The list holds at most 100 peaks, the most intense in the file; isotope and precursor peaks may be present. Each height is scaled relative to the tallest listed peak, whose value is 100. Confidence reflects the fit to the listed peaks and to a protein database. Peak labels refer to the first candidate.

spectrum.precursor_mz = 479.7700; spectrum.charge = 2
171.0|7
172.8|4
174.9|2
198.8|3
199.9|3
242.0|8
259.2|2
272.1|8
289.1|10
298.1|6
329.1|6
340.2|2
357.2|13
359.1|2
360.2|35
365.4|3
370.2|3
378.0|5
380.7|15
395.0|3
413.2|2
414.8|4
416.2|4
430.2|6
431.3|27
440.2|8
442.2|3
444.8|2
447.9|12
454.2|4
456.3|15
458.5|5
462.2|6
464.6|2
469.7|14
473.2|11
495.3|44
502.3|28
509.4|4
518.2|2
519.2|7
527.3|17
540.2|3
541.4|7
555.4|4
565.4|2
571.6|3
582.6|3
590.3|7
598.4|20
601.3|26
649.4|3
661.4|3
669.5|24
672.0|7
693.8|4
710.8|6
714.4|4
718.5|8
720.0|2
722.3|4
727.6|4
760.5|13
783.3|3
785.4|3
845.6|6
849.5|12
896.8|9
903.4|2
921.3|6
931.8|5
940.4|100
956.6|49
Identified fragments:
y2	272.1
y3	359.1
y4	519.2
y5	590.3
y6	661.4
y7	760.5
y7^2+	380.7
b3	298.1
b5	440.2
y4-17	502.3
b7-18	669.5
a2	171.0
Match: VVVAAC(+57.02)SPR (90%)
Calculated mass: 957.5066 Da; Precursor mass error: +19.7 ppm; Intensity explained: 18%; Cleavages seen: 6 of 8; Protein match: Heterodisulfide reductase, iron-sulfur subunit A (bamE, A0A975BTG3); Protein's organism: Desulfonema magnum

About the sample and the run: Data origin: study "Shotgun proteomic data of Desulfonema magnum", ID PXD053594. The sample was obtained from Desulfonema magnum str. Montpellier. Recorded for this sample: material: cells; medium: butyrate; extract: whole-cell lysate, in-solution tryptic digest (shotgun). Enzymatic digestion was performed using trypsin. Instrument = Bruker Daltonics amaZon series. The fragment scans are low resolution (about ±0.5 m/z).